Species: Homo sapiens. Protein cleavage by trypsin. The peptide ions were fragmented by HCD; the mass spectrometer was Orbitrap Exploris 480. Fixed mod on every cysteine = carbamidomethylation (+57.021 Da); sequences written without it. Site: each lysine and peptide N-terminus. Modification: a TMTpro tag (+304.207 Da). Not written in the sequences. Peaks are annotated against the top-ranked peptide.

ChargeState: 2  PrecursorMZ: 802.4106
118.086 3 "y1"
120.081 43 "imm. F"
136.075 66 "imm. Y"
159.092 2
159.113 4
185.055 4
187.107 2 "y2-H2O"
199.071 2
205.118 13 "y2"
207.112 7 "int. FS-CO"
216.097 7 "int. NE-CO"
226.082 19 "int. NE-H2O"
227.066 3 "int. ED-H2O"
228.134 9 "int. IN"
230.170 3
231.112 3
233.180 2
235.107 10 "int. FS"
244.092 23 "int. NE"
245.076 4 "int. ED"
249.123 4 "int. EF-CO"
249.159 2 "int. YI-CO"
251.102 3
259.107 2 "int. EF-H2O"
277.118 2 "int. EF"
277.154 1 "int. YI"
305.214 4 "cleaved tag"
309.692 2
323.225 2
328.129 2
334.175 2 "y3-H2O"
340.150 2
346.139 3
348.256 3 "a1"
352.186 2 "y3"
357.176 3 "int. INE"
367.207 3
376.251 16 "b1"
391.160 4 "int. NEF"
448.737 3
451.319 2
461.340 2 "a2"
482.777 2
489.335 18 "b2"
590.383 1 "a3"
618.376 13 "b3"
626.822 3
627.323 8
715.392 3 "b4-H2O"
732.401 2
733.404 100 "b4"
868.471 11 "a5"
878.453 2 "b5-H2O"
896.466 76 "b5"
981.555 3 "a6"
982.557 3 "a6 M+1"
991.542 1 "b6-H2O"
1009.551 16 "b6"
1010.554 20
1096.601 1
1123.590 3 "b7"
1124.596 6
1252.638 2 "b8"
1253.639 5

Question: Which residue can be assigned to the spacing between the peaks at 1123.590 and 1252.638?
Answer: Gap: 129.048 | Match: glutamate (E) | Residue mass: 129.043

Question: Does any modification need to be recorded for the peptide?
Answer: None to report.

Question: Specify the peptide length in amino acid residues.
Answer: 11 residues in total.

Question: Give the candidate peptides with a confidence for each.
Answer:
  AIEDYINEFSV, very high, 99%